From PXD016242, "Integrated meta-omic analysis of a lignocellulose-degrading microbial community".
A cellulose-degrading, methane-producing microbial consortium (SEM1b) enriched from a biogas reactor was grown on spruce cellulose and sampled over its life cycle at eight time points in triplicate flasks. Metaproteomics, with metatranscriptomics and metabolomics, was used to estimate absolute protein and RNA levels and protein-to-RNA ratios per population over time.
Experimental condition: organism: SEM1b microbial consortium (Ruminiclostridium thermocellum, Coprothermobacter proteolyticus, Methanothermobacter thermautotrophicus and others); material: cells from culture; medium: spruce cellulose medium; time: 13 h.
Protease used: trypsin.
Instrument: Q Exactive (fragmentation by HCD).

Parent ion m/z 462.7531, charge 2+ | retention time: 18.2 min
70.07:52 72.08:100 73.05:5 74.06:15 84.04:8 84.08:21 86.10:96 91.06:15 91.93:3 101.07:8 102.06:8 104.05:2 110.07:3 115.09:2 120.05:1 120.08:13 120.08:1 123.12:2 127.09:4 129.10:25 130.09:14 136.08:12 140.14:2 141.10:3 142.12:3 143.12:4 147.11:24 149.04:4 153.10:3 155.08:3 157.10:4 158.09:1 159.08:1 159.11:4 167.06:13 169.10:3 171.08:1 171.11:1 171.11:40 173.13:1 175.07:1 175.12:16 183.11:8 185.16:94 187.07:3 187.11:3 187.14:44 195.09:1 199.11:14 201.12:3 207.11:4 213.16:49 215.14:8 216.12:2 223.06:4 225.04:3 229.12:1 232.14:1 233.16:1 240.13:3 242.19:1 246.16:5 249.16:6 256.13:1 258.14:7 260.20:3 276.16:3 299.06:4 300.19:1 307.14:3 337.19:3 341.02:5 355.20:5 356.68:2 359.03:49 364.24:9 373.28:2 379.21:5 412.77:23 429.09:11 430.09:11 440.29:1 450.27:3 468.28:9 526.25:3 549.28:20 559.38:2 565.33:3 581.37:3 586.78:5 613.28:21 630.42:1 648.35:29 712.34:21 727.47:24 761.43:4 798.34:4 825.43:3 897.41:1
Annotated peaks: 175.12 y1; 232.14 y2; 379.21 y3; 526.25 y4; 613.28 y5; 307.14 y5(2+); 712.34 y6; 356.68 y6(2+); 825.43 y7; 213.16 b2; 158.09 y1-NH3; 549.28 y5-CH4SO; 648.35 y6-CH4SO; 761.43 y7-CH4SO; 185.16 a2; 300.19 int LVS; 72.08 V immonium; 86.10 L/I immonium; 104.05 M immonium; 120.08 F immonium
Putative IDs:
1. VLVSM(ox)FGR (confidence 99%)
Mods: oxidation on M5
Calculated mass: 923.4899 Da
Bonds covered: 7 of 7
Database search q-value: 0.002
Protein's organism: Thermoclostridium stercorarium
Order not fixed by the main ion series: none
Probable second peptide in the scan: TPPASVLIK, 2+, precursor 463.29. Ions: 147.11 y1; 199.11 b2; 260.20 y2; 373.28 y3; 559.38 y5; 630.42 y6; 727.47 y7